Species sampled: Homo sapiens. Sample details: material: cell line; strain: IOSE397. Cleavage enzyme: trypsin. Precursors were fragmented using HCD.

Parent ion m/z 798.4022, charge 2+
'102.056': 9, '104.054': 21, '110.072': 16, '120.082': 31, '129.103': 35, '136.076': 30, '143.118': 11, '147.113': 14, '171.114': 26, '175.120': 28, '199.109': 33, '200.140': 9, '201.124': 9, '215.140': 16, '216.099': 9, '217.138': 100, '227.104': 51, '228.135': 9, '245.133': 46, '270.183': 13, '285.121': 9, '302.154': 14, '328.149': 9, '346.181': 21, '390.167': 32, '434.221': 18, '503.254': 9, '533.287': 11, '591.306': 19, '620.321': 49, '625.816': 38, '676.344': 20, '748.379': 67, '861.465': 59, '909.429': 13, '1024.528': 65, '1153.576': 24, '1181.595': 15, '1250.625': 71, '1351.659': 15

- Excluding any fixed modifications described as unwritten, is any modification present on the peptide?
  Yes, the peptide has carbamidomethylation on C11.

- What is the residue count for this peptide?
  Peptide length = 13 residues.

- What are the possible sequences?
  1) MITPEYLQSVC[Carbamidomethyl]VR - 99%

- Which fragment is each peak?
  102.056 = imm E, 104.054 = imm M, 136.076 = imm Y, 171.114 = int. TP-CO, 175.120 = y1, 199.109 = int. TP, 215.140 = int. IT, 216.099 = int. QS, 217.138 = a2, 227.104 = int. PE, 245.133 = b2, 328.149 = int. TPE, 346.181 = b3, 390.167 = int. PEY, 434.221 = y3, 503.254 = int. PEYL, 533.287 = y4, 620.321 = y5, 625.816 = y10²⁺, 676.344 = y11²⁺, 748.379 = y6, 861.465 = y7, 1024.528 = y8, 1153.576 = y9, 1250.625 = y10

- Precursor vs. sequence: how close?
  Calculated m/z: 798.3996; error: +3.2 ppm.

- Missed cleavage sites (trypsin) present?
  None were missed.

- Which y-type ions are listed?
  y1, y3, y4, y5, y6, y7, y8, y9, y10 and y11.